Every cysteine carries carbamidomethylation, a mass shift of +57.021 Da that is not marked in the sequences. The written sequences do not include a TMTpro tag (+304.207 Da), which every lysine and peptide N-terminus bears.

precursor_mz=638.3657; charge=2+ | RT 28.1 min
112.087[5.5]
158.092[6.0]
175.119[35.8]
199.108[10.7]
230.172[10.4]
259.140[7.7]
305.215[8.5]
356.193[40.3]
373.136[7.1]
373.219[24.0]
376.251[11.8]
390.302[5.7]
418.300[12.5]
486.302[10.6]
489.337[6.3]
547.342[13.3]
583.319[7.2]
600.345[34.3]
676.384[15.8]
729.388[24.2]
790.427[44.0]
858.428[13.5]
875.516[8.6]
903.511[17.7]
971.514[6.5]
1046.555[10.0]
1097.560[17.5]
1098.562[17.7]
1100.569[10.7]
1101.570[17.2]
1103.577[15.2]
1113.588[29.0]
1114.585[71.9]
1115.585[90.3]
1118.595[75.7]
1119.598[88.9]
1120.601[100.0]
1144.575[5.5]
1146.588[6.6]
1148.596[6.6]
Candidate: LEENLPTR
Assignment confidence: confident, 99%
Mass error: +1.1 ppm; Matched intensity: 36%; Bonds covered: 6 of 7; Precursor neutral mass: 1274.717 Da; Residues the ladder does not order: P6-T7
Peak identities:
ion	m/z
y1	175.119
y3	373.219
y4	486.302
y5	600.345
y6	729.388
y7	858.428
b1	418.300
b2	547.342
b3	676.384
b4	790.427
b5	903.511
y1-NH3	158.092
y2-NH3	259.140
y3-NH3	356.193
y5-NH3	583.319
a1	390.302
a5	875.516
internal EEN	373.136
imm. R-NH3	112.087
intact tag	305.215

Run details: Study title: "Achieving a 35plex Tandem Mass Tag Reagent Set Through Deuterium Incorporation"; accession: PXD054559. Species sampled: Homo sapiens. Sample details: material: cells. Proteins were digested with trypsin. The technique used to fragment the peptides was HCD.